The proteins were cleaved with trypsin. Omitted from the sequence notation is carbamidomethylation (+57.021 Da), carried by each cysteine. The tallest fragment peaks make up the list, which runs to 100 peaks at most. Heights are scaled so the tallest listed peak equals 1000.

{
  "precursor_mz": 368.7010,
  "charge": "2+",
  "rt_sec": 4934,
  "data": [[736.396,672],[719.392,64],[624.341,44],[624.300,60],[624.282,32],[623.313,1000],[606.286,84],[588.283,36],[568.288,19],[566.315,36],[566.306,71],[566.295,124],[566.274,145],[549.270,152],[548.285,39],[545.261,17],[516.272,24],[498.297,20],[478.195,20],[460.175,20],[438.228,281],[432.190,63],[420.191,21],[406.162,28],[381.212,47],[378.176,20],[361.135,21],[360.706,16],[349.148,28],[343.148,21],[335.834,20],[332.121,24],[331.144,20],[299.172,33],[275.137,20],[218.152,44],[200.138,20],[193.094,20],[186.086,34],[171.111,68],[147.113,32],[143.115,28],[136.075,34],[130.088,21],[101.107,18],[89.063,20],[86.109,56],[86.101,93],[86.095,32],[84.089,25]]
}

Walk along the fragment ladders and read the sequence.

Precursor (2+) at m/z 368.7010: neutral mass 735.387 Da.

The y-ion series, read from the C-terminus, with a start of 19.018 (water plus a proton):
y1 147.113: +128.095 = K
y2 218.152: +71.039 = A
y3 381.212: +163.060 = Y
y4 438.228: +57.016 = G
y5 566.295: +128.067 = Q
y6 623.313: +57.018 = G
Gap between the last y ion and the whole peptide (MH+): 113.08 = L/I

b series (read from the N-terminus; start 1.007, a proton):
b2 171.111: +170.104 = perhaps A + V, or G + L/I (order unknown)
b3 299.172: +128.061 = Q

With a calculated mass of 735.392 Da, LGQGYAK is the matched peptide. The ladders do not distinguish L from I.

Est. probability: 99%
Peaks accounted for: 623.313 is y6, 736.396 is precursor, 438.228 is y4, 549.270 is y5-NH3, 566.295 is y5, 606.286 is y6-NH3, 171.111 is b2, 381.212 is y3, 218.152 is y2, 186.086 is internal GQ, 136.075 is imm Y, 299.172 is b3, 86.095 is imm L/I, 147.113 is y1, 349.148 is internal QGY, 130.088 is y1-NH3, 275.137 is y5-NH3 2+, 200.138 is y2-H2O, 101.107 is imm K